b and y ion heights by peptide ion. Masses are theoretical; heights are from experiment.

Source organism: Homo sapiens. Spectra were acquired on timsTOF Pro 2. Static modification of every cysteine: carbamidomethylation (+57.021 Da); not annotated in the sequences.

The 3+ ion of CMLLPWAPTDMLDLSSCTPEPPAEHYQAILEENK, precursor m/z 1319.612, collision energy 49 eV
```
292.078=55 <b2>
405.162=97 <b3>
518.247=68 <b4>
519.241=100 <y4>
615.299=48 <b5>
745.409=85 <y6>
801.379=48 <b6>
819.910=90 <y14++>
872.416=79 <b7>
1185.543=73 <b10>
1429.668=70 <b12>
1543.210=59 <y27++>
1638.812=6 <y14>
```

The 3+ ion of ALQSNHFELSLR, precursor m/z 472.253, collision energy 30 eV
```
288.203=30 <y2>
375.235=32 <y3>
451.248=66 <y7++>
488.319=28 <y4>
508.270=50 <y8++>
551.786=40 <y9++>
615.815=43 <y10++>
617.362=75 <y5>
672.357=49 <y11++>
764.430=100 <y6>
901.489=63 <y7>
1015.532=19 <y8>
1102.564=18 <y9>
```

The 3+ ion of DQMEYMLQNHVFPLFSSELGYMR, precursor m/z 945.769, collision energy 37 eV
```
153.583=5 <y2++>
244.093=13 <b2>
375.133=60 <b3>
469.223=36 <y3>
504.176=40 <b4>
526.244=35 <y4>
639.328=59 <y5>
645.766=45 <b10++>
650.324=67 <y11++>
667.239=24 <b5>
695.300=54 <b11++>
768.371=30 <y6>
768.834=43 <b12++>
773.392=5 <y13++>
798.280=35 <b6>
855.403=27 <y7>
911.364=36 <b7>
942.435=42 <y8>
947.437=59 <b15++>
962.972=100 <y16++>
990.953=45 <b16++>
1019.514=67 <y17++>
1039.422=36 <b8>
1085.035=74 <y18++>
1089.503=42 <y9>
1155.532=27 <b19++>
1166.566=67 <y19++>
1184.043=43 <b20++>
1202.587=26 <y10>
1231.088=40 <y20++>
1296.608=18 <y21++>
1299.640=37 <y11>
1389.593=29 <b11>
1536.661=48 <b12>
```

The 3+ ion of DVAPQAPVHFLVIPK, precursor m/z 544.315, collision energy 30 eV
```
215.103=42 <b2>
244.166=39 <y2>
357.250=39 <y3>
358.739=46 <y6++>
427.268=53 <y7++>
511.251=19 <b5>
525.329=47 <y9++>
560.847=52 <y10++>
569.402=30 <y5>
624.877=59 <y11++>
673.403=100 <y12++>
694.390=29 <b13++>
708.922=89 <y13++>
716.471=17 <y6>
778.409=20 <b8>
853.529=26 <y7>
952.598=14 <y8>
1049.651=42 <y9>
1120.688=31 <y10>
1248.746=19 <y11>
```

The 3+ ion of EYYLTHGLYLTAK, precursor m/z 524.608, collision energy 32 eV
```
218.150=24 <y2>
293.113=50 <b2>
319.198=41 <y3>
432.282=34 <y4>
451.758=37 <y8++>
502.282=70 <y9++>
558.824=84 <y10++>
595.345=33 <y5>
640.356=37 <y11++>
677.838=3 <b11++>
708.429=57 <y6>
721.888=33 <y12++>
765.451=100 <y7>
902.509=60 <y8>
977.473=15 <b8>
1003.557=29 <y9>
1116.641=10 <y10>
1140.536=18 <b9>
```

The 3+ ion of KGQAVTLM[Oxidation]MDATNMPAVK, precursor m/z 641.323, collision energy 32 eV
```
314.182=9 <b3>
385.219=100 <b4>
414.271=77 <y4>
423.231=63 <b8++>
484.288=93 <b5>
545.312=25 <y5>
546.265=98 <b10++>
585.336=78 <b6>
612.775=78 <y11++>
659.354=33 <y6>
698.420=34 <b7>
719.841=8 <y13++>
760.402=85 <y7>
831.439=62 <y8>
845.455=47 <b8>
946.466=55 <y9>
976.495=28 <b9>
1077.507=50 <y10>
1091.522=81 <b10>
1162.559=63 <b11>
```

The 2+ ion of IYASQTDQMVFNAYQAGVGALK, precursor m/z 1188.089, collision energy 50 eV
```
348.192=39 <b3>
388.255=52 <y4>
435.224=17 <b4>
487.324=35 <y5>
544.345=94 <y6>
563.282=32 <b5>
615.382=15 <y7>
664.330=27 <b6>
743.441=100 <y8>
779.357=18 <b7>
906.504=28 <y9>
907.416=28 <b8>
977.541=40 <y10>
1038.456=30 <b9>
1091.584=43 <y11>
1137.525=48 <b10>
1238.653=42 <y12>
1337.721=61 <y13>
1468.762=38 <y14>
```

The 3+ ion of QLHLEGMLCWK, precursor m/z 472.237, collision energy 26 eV
```
493.223=65 <y3>
587.281=77 <y9++>
678.357=98 <b6>
737.347=29 <y5>
794.369=100 <y6>
809.397=78 <b7>
```

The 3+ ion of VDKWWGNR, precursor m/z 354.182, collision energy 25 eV
```
289.162=9 <y2>
346.183=32 <y3>
359.675=8 <y5++>
423.722=11 <y6++>
481.236=12 <y7++>
532.263=100 <y4>
718.342=54 <y5>
```

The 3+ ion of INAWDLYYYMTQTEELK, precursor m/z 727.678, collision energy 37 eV
```
260.197=52 <y2>
299.171=60 <b3>
389.239=33 <y3>
485.251=8 <b4>
518.282=25 <y4>
571.774=94 <y9++>
600.278=46 <b5>
619.330=55 <y5>
713.362=48 <b6>
747.388=100 <y6>
848.436=85 <y7>
876.425=54 <b7>
979.477=75 <y8>
1039.488=54 <b8>
1142.540=76 <y9>
1202.552=45 <b9>
1305.603=28 <y10>
```

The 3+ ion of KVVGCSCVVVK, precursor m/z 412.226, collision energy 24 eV
```
246.181=53 <y2>
302.678=71 <y5++>
327.239=43 <b3>
345.250=65 <y3>
384.261=51 <b4>
444.318=51 <y4>
445.715=21 <b8++>
504.254=52 <y9++>
544.291=77 <b5>
604.349=100 <y5>
631.323=74 <b6>
691.381=48 <y6>
791.354=25 <b7>
851.411=32 <y7>
890.422=19 <b8>
908.433=11 <y8>
989.491=23 <b9>
```

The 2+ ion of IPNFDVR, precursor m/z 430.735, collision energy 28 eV
```
274.187=30 <y2>
389.214=57 <y3>
536.283=39 <y4>
587.282=37 <b5>
650.326=100 <y5>
747.378=45 <y6>
```

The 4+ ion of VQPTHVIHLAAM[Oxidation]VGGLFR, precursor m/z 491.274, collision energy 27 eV
```
398.213=16 <y7++>
456.756=34 <b8++>
492.293=28 <y4>
513.298=34 <b9++>
549.314=100 <y5>
584.335=30 <b11++>
648.383=13 <y6>
657.853=34 <b12++>
768.927=38 <y14++>
795.418=13 <y7>
937.492=13 <y9>
1167.663=42 <b11>
```